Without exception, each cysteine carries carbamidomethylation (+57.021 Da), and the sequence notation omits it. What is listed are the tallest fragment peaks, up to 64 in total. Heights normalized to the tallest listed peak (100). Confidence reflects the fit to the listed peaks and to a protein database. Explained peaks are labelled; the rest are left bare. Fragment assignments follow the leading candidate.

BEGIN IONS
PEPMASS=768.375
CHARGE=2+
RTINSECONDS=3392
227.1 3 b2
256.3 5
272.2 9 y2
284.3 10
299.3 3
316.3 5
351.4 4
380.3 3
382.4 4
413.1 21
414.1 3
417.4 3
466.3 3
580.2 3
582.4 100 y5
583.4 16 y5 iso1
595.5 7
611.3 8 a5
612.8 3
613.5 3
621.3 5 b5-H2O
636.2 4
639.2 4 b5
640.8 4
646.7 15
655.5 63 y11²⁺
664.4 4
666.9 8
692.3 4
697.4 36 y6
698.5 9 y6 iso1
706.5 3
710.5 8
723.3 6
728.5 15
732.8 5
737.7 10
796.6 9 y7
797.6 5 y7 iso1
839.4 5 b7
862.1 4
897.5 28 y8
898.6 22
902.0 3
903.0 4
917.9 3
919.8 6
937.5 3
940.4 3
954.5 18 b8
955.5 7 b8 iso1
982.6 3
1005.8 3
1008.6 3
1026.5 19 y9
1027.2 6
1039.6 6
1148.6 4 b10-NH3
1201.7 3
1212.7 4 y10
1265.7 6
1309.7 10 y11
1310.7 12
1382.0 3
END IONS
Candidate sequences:
1. PEPWETVDPNVPR | 99%
Mods: none; Intensity explained: 58%; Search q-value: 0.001; Termini: one end was not made by the enzyme; Order not fixed by the main ion series: P1-E2, P9-V11, P12-R13

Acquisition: This one is from Sus scrofa domesticus. Sample conditions: strain: Pietrain; material: ejaculated spermatozoa; health: mature fertile; fraction: gel band 19; extract: SDS extraction, SDS-PAGE in-gel tryptic digest. Enzyme used for proteolysis: trypsin. Peptides were fragmented with CID and the spectra were recorded on LTQ Orbitrap Velos. Low-resolution MS/MS; allow 0.5 m/z on fragment masses.